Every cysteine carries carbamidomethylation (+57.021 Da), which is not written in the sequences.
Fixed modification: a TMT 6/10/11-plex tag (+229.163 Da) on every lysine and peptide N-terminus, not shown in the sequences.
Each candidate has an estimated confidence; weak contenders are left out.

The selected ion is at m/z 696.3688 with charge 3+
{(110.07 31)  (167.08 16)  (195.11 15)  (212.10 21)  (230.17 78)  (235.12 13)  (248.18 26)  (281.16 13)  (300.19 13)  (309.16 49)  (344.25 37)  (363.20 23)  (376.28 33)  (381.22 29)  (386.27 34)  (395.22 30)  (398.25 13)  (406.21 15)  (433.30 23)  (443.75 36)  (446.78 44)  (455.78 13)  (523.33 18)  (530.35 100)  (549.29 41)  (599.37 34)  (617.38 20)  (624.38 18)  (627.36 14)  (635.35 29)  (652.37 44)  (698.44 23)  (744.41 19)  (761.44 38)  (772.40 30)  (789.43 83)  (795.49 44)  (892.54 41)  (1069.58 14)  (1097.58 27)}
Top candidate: RHEHPPNPPVS[Phospho]PGK
P(correct): 0.99
Chemical formula: C84[13C]8H146N25[15N]2O26P | Explained intensity: 83% | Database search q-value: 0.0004 | Source protein: Activating transcription factor 7-interacting protein 1 (ATF7IP, Q6VMQ6) | Protein's organism: Homo sapiens | Observed mass: 2086.085 Da
Annotation: 110.07: H immonium | 195.11: internal PP | 212.10: internal PN | 230.17: tag ion | 235.12: internal HP | 300.19: y4-H3PO4 2+ | 309.16: internal PPN | 376.28: y1 | 386.27: b1 | 395.22: b4 2+ | 398.25: y6-H3PO4 2+ | 406.21: internal PPNP | 433.30: y2 | 443.75: b5 2+ | 446.78: y7-H3PO4 2+ | 523.33: b2 | 530.35: y3 | 549.29: b7 2+ | 599.37: y4-H3PO4 | 624.38: a3 | 635.35: b3-NH3 | 652.37: b3 | 698.44: y5-H3PO4 | 761.44: a4 | 772.40: b4-NH3 | 789.43: b4 | 795.49: y6-H3PO4 | 892.54: y7-H3PO4 | 1069.58: a7 | 1097.58: b7

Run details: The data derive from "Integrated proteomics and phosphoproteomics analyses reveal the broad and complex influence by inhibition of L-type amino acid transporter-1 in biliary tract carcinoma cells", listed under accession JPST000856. Species of origin: Homo sapiens. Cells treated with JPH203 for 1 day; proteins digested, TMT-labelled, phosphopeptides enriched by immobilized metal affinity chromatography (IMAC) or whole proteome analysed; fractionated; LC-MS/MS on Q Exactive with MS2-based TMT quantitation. The sample: strain: KKU-213; material: biliary tract cancer cells; extract: IMAC phosphopeptide enrichment. The protease used was trypsin. The measurements were made on Q Exactive.